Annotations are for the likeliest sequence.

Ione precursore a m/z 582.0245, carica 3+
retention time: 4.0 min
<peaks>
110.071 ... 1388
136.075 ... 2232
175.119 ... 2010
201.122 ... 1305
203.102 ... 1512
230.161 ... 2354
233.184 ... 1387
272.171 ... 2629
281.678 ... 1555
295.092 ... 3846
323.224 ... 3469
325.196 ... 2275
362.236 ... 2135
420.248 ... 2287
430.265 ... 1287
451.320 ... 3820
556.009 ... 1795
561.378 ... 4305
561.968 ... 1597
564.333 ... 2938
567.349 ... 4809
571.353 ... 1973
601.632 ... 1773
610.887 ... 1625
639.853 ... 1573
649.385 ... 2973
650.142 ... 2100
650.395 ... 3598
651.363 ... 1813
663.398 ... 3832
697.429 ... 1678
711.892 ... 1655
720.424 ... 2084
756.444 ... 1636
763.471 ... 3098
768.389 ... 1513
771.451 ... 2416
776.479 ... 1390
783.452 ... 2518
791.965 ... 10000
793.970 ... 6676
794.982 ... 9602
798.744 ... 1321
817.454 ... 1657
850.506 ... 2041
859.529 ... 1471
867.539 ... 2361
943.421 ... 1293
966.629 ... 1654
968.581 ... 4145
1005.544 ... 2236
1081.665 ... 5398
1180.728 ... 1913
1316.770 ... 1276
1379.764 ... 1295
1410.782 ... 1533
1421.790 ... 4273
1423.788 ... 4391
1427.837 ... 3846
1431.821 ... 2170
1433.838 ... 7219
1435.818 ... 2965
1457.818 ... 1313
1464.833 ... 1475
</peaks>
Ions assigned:
mz,ion
175.119,y1
272.171,y2
867.539,y4
968.581,y5
1081.665,y6
1180.728,y7
362.236,b1
564.333,b3
663.398,b4
776.479,b5
850.506,y4-NH3
859.529,b6-H2O
136.075,Y immonium
Match: (tmtpro)-GTTVLTYK(tmtpro)PR
Est. probability: 99%
Modified residues: a TMTpro tag on the N-terminus and a TMTpro tag on K8; Cleavages seen: 7 of 9; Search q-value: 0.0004; Protein match: Intermembrane lipid transfer protein VPS13D (VPS13D, Q5THJ4); Order not shown by the fragments: Y7-K8

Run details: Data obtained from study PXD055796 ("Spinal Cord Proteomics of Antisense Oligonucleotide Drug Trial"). Source species: Homo sapiens. Sample details: run type: fraction series; material: spinal cord tissue; extract: high-pH reversed-phase peptide fraction; fraction: 28. The protease used was trypsin. Note that the data were acquired on Orbitrap Astral with HCD fragmentation.